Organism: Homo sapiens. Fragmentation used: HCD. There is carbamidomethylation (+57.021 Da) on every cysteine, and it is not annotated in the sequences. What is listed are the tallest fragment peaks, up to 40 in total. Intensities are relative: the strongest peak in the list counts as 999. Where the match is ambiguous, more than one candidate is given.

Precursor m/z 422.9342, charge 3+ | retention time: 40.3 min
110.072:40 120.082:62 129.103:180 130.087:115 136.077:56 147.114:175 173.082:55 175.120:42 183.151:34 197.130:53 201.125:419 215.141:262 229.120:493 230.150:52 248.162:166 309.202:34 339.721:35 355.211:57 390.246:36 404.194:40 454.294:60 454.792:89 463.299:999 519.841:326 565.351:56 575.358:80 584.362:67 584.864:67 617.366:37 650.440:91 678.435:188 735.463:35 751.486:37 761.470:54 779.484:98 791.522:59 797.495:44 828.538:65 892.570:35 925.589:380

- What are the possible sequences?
  - VEIPTRPLLTK (very high)

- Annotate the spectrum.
  y1 147.114
y2 248.162
y7 828.538
y8 925.589
y8++ 463.299
y8+++ 309.202
y9++ 519.841
y10++ 584.362
b2 229.120
y1-H2O 129.103
y1-NH3 130.087
y2-H2O 230.150
y8-H2O++ 454.294
y10-H2O++ 575.358
a2 201.125
int. LT-H2O 197.130
int. LT 215.141
int. PTR 355.211
int. PTRPL 565.351
int. PTRPLL 678.435
y10++ 13C 584.864